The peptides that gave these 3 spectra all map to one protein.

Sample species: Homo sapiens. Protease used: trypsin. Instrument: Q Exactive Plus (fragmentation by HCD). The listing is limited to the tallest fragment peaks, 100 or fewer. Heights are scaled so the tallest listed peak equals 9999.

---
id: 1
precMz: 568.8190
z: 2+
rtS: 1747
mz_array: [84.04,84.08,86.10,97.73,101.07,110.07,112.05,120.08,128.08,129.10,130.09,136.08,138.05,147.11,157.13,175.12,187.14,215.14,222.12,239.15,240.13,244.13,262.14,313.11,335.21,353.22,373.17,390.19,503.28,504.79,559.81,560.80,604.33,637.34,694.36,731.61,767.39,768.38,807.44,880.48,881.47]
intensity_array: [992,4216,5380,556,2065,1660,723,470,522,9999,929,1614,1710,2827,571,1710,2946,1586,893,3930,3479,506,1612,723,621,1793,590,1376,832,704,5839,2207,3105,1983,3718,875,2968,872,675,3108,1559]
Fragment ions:
147.11: y(1) +K
262.14: y(2) +D
390.19: y(3) +Q
503.28: y(4) +L
604.33: y(5) +T
767.39: y(6) +Y
880.48: y(7) +L
504.79: y(8)^2+ +K
129.10: y(1)-H2O
130.09: y(1)-NH3
244.13: y(2)-H2O
373.17: y(3)-NH3
239.15: b(2)-H2O
240.13: b(2)-NH3
353.22: b(3)-NH3
101.07: a(1)
559.81: prec-H2O^2+
187.14: TL-CO internal
215.14: TL internal
84.04: Q-NH3 immonium
84.08: K-NH3 immonium
86.10: L/I immonium
136.08: Y immonium
Top hit: QKLYTLQDK (near certain)

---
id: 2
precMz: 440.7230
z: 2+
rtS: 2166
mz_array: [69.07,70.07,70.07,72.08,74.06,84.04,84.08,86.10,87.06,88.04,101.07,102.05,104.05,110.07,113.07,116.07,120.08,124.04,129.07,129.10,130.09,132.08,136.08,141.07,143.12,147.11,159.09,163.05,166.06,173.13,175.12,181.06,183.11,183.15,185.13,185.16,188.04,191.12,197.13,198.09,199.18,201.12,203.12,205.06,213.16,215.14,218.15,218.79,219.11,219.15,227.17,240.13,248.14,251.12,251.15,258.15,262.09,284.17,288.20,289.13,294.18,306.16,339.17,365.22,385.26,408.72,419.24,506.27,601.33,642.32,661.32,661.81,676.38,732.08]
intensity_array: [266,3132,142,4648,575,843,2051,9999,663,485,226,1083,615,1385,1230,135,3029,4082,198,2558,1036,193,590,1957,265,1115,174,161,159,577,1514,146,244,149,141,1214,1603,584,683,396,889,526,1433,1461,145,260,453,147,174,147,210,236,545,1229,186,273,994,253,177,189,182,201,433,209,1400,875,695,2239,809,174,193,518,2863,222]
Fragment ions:
175.12: y(1) +R
306.16: y(2) +M
419.24: y(3) +L
506.27: y(4) +S
676.38: y(6) +GL
205.06: b(2) +GM[+15.9949]
262.09: b(3) +G
289.13: y(2)-NH3
141.07: b(2)-CH4SO
198.09: b(3)-CH4SO
408.72: prec-CH4SO^2+
240.13: GLS-H2O internal
258.15: GLS internal
86.10: L/I immonium
104.05: M immonium
Top hit: GM[+15.9949]GLSLMR (near certain)

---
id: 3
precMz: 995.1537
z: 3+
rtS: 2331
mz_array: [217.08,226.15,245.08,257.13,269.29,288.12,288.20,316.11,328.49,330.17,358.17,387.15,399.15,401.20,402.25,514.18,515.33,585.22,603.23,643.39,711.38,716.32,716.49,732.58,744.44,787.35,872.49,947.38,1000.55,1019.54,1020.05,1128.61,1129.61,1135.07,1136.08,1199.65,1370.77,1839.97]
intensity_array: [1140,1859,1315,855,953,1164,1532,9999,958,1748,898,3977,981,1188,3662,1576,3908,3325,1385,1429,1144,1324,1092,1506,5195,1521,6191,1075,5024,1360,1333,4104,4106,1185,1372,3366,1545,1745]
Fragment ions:
288.20: y(2) +LR
402.25: y(3) +N
515.33: y(4) +L
643.39: y(5) +Q
744.44: y(6) +T
872.49: y(7) +Q
1000.55: y(8) +Q
1128.61: y(9) +Q
1199.65: y(10) +A
316.11: b(3) +ADE
387.15: b(4) +A
603.23: b(6) +SE
716.32: b(7) +L
787.35: b(8) +A
947.38: b(9) +C[+57.0215]
585.22: b(6)-H2O
288.12: a(3)
217.08: SE internal
226.15: PK internal
245.08: DE internal
257.13: QQ internal
330.17: SEL internal
401.20: ASEL internal
1129.61: y(9) isotope
Top hit: ADEASELAC[+57.0215]PTPKEDGLAQQQTQLNLR (near certain)

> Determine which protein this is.
Fatty acid synthase (FASN, P49327).